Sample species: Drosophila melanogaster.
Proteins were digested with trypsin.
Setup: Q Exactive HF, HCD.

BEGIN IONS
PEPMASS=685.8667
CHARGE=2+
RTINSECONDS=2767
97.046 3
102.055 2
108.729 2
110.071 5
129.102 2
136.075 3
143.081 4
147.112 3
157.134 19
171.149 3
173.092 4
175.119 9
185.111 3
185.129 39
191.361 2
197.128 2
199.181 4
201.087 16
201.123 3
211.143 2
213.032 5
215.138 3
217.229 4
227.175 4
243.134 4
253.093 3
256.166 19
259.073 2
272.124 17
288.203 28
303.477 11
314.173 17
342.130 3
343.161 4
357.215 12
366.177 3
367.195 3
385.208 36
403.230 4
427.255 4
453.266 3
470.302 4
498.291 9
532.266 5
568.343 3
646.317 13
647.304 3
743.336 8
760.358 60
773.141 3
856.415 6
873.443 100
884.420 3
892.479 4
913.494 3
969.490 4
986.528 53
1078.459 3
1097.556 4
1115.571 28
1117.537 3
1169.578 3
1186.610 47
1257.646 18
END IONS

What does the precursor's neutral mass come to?
Mass (neutral) 1369.719 Da, computed as (m/z − 1.00728) × 2.

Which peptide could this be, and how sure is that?
  IAAEILNNEDLR (99%)

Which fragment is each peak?
E immonium (102.055) | int. AA (143.081) | a2 (157.134) | int. AE-CO (173.092) | y1 (175.119) | b2 (185.129) | int. IL-CO (199.181) | int. AE (201.087) | int. EI-CO (215.138) | int. IL (227.175) | int. EI (243.134) | b3 (256.166) | int. AAE (272.124) | y2 (288.203) | int. AEI (314.173) | a4 (357.215) | b4-H2O (367.195) | b4 (385.208) | y3 (403.230) | int. AEIL (427.255) | b5 (498.291) | y5 (646.317) | y6-NH3 (743.336) | y6 (760.358) | y7-NH3 (856.415) | y7 (873.443) | y8 (986.528) | y9-H2O (1097.556) | y9 (1115.571) | y10-NH3 (1169.578) | y10 (1186.610) | y11 (1257.646)

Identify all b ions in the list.
b2, b3, b4 and b5.

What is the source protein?
Aspartate aminotransferase (Got2-RA, H5V866), residues 328 to 339 (not unique: other genes encoding it, 1).

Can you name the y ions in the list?
y1, y2, y3, y5, y6, y7, y8, y9, y10 and y11.

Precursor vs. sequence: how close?
The m/z should be 685.8673 in theory, so the error is -0.9 ppm.